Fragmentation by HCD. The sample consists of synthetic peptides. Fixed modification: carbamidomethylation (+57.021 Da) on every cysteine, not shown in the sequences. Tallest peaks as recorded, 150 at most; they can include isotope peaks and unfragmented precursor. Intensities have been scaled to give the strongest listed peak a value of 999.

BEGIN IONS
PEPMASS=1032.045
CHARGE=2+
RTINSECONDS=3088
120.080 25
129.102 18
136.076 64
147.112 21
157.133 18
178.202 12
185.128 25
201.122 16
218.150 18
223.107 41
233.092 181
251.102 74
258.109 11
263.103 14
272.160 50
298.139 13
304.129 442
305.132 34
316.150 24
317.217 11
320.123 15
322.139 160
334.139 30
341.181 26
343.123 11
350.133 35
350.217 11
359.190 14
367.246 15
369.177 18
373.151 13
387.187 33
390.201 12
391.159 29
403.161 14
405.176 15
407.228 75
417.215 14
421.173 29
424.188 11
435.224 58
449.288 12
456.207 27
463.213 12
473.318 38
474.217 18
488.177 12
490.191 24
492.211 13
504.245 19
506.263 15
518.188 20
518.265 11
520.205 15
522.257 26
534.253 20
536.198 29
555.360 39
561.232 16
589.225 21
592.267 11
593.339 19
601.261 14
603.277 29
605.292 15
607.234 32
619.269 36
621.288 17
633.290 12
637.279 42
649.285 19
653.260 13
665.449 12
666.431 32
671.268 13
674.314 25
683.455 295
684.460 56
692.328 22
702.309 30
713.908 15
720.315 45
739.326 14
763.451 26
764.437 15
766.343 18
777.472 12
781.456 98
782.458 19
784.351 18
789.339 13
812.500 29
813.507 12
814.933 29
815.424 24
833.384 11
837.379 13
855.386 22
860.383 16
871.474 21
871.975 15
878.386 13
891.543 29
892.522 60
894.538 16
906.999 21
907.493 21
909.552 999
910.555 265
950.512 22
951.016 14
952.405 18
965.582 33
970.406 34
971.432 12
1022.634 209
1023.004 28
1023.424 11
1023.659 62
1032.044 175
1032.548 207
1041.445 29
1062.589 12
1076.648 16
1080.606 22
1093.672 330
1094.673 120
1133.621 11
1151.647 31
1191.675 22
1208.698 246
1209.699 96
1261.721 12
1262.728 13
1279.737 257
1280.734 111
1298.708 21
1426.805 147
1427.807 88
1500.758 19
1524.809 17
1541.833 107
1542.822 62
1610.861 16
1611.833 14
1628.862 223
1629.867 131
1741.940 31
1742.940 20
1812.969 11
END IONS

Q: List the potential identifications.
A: {"YSALSDFADALPEPLRVAK": "secure"}

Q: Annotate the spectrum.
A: 120.08 [imm. F], 129.10 [y1-H2O+], 136.08 [imm. Y], 147.11 [y1+], 157.13 [internal AL-CO], 185.13 [internal AL], 201.12 [y2-NH3+], 218.15 [y2+], 223.11 [a2+], 233.09 [b2-H2O+], 251.10 [b2+], 258.11 [internal ADA], 263.10 [internal DF], 272.16 [internal SAL], 298.14 [internal LSD-H2O], 304.13 [b3-H2O+], 305.13 [b3-H2O+ isotope], 316.15 [internal LSD], 317.22 [y3+], 322.14 [b3+], 334.14 [internal DFA], 350.13 [internal SDF], 359.19 [internal SALS], 367.25 [internal PLR], 387.19 [internal ALSD], 405.18 [internal FADA], 407.23 [a4+], 417.22 [b4-H2O+], 421.17 [internal SDFA], 435.22 [b4+], 473.32 [y4+], 504.25 [b5-H2O+], 522.26 [b5+], 593.34 [internal PEPLR], 619.27 [b6-H2O+], 637.28 [b6+], 666.43 [y6-NH3+], 683.46 [y6+], 684.46 [y6+ isotope], 713.91 [y13++], 766.34 [b7-H2O+], 784.35 [b7+], 812.50 [y7+], 813.51 [y7+ isotope], 814.93 [y15++], 837.38 [b8-H2O+], 855.39 [b8+], 871.47 [y16++], 871.98 [y16++ isotope], 891.54 [y8-H2O+], 892.52 [y8-NH3+], 907.00 [y17++], 907.49 [y17++ isotope], 909.55 [y8+], 910.56 [y8+ isotope], 950.51 [y18++], 951.02 [y18++ isotope], 952.41 [b9-H2O+], 970.41 [b9+], 1022.63 [y9+], 1032.04 [precursor++], 1032.55 [precursor++ isotope], 1041.45 [b10+], 1076.65 [y10-NH3+], 1093.67 [y10+], 1094.67 [y10+ isotope], 1191.68 [y11-NH3+], 1208.70 [y11+], 1209.70 [y11+ isotope], 1261.72 [y12-H2O+], 1262.73 [y12-H2O+ isotope], 1279.74 [y12+], 1280.73 [y12+ isotope], 1426.81 [y13+], 1427.81 [y13+ isotope], 1524.81 [y14-NH3+], 1541.83 [y14+], 1610.86 [y15-H2O+], 1611.83 [y15-NH3+], 1628.86 [y15+], 1629.87 [y15+ isotope], 1741.94 [y16+], 1742.94 [y16+ isotope], 1812.97 [y17+]

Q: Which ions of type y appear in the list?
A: y1, y2, y3, y4, y6, y7, y8, y9, y10, y11, y12, y13, y14, y15, y16, y17 and y18.